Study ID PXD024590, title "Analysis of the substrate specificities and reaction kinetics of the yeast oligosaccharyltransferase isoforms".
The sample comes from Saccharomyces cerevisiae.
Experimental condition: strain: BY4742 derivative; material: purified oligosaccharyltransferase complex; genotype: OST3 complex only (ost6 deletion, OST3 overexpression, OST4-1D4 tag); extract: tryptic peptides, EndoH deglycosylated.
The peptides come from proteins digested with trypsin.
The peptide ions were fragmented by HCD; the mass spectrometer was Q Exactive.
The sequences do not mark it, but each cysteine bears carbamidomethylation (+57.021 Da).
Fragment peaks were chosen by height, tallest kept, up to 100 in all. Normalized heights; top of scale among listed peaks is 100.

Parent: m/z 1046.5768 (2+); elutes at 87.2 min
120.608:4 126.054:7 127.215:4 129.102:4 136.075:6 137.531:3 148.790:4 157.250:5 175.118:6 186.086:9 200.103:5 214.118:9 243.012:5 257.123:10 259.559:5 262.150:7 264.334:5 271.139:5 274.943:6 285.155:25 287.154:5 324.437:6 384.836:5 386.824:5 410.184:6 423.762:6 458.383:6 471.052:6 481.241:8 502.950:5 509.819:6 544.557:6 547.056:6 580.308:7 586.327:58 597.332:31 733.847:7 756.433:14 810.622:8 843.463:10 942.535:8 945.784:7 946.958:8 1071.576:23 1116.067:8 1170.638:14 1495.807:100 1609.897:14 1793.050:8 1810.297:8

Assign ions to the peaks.
175.118 is y1 +R, 262.150 is y2 +S, 586.327 is y5 +PQV, 756.433 is y7 +GL, 843.463 is y8 +S, 942.535 is y9 +V, 1071.576 is y10 +E, 1170.638 is y11 +V, 1495.807 is y14 +PLD, 214.118 is b2 +VN, 285.155 is b3 +A, 597.332 is b6 +AQL, 580.308 is b6-NH3, 186.086 is NA internal, 200.103 is AQ internal, 257.123 is NAA internal, 271.139 is AAQ internal

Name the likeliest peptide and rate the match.
  VNAAQLPLDVEVSGLPQVSR 99%

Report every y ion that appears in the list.
y1, y2, y5, y7, y8, y9, y10, y11 and y14.

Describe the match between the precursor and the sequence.
The error is +3.2 ppm, given a calculated m/z of 1046.5735.

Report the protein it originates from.
Protein MGA2 (MGA2, P40578), residues 150 to 169.

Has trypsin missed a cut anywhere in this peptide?
Zero missed sites.